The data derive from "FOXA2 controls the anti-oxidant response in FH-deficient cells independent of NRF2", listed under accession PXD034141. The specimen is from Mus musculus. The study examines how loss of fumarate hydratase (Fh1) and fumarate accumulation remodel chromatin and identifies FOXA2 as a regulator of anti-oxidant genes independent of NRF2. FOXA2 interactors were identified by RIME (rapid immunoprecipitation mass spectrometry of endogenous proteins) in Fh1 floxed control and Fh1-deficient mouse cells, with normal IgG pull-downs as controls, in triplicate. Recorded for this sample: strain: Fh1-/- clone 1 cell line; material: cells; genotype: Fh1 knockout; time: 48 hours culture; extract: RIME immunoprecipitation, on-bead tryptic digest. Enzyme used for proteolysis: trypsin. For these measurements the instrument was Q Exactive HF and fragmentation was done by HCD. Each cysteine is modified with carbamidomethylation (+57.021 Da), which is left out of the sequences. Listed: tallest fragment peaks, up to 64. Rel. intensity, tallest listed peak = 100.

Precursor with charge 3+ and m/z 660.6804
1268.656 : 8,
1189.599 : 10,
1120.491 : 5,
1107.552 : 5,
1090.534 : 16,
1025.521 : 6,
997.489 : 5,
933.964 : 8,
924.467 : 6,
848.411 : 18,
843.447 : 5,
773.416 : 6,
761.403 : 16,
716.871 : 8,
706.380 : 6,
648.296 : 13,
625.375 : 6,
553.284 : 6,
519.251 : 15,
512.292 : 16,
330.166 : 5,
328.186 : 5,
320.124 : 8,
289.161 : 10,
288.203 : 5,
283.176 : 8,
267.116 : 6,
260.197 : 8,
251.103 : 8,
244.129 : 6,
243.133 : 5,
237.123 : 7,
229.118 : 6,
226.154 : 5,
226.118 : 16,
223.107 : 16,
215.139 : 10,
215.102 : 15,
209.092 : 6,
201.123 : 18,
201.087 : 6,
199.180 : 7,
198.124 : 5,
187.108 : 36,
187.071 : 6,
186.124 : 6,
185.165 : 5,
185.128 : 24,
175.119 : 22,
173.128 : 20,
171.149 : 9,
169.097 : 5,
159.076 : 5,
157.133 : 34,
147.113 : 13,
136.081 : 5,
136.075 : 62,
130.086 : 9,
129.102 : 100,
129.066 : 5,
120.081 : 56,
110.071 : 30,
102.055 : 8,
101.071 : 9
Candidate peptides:
1. LASYLDKVK[+114.0317]SLETENR (prob. 90%)
Mods: glutarylation on K9
Formula: C86H142N22O31
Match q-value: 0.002
Protein: Keratin, type I cytoskeletal 18 (Krt18, P05784)
Protein positions: 83-98
Measured neutral mass: 1979.019 Da
Residues whose order the peaks leave open: S3-Y4, D6-K7, S10-L11, T13-E14
Peak identities:
1268.656 : 8 (?),
1189.599 : 10 (y9),
1120.491 : 5 (?),
1107.552 : 5 (?),
1090.534 : 16 (y8),
1025.521 : 6 (?),
997.489 : 5 (?),
933.964 : 8 (y15^2),
924.467 : 6 (?),
848.411 : 18 (y7),
843.447 : 5 (?),
773.416 : 6 (y12^2),
761.403 : 16 (?),
716.871 : 8 (y11^2),
706.380 : 6 (?),
648.296 : 13 (y5),
625.375 : 6 (?),
553.284 : 6 (?),
519.251 : 15 (y4),
512.292 : 16 (?),
330.166 : 5 (int(SLE)),
328.186 : 5 (?),
320.124 : 8 (?),
289.161 : 10 (y2),
288.203 : 5 (?),
283.176 : 8 (?),
267.116 : 6 (?),
260.197 : 8 (?),
251.103 : 8 (?),
244.129 : 6 (?),
243.133 : 5 (?),
237.123 : 7 (?),
229.118 : 6 (?),
226.154 : 5 (?),
226.118 : 16 (?),
223.107 : 16 (?),
215.139 : 10 (?),
215.102 : 15 (?),
209.092 : 6 (?),
201.123 : 18 (?),
201.087 : 6 (?),
199.180 : 7 (?),
198.124 : 5 (?),
187.108 : 36 (?),
187.071 : 6 (?),
186.124 : 6 (?),
185.165 : 5 (?),
185.128 : 24 (b2),
175.119 : 22 (y1),
173.128 : 20 (?),
171.149 : 9 (?),
169.097 : 5 (?),
159.076 : 5 (?),
157.133 : 34 (a2),
147.113 : 13 (?),
136.081 : 5 (?),
136.075 : 62 (immonium Y),
130.086 : 9 (?),
129.102 : 100 (?),
129.066 : 5 (?),
120.081 : 56 (?),
110.071 : 30 (?),
102.055 : 8 (immonium E),
101.071 : 9 (?)